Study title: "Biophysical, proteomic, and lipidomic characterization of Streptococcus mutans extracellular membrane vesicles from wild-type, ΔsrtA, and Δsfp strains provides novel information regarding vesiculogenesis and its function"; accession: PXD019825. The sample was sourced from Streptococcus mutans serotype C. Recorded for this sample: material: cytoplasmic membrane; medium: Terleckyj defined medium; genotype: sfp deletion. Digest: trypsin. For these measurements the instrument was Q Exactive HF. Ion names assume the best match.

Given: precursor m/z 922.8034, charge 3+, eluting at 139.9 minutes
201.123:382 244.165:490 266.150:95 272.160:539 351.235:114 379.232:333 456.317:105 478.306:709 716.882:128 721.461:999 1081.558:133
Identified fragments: y2 +PK (244.165), y4 +LV (456.317), y7 +PPA (721.461), b2 +TV (201.123), b3 +A (272.160), internal PPA (266.150), internal PPAL (379.232)
Ranked matches: {"TVAIQSFEDLGYFTIDNMPPALVPK": "90%"}
Molecular formula: C128H196N28O38S
Calculated mass: 2765.3986 Da
Error: -3.7 ppm
Matched intensity: 73%
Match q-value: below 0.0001
Protein match: Nucleotide-binding protein SMU_1306c (SMU_1306c, Q8DTM7)
Protein positions: 20-44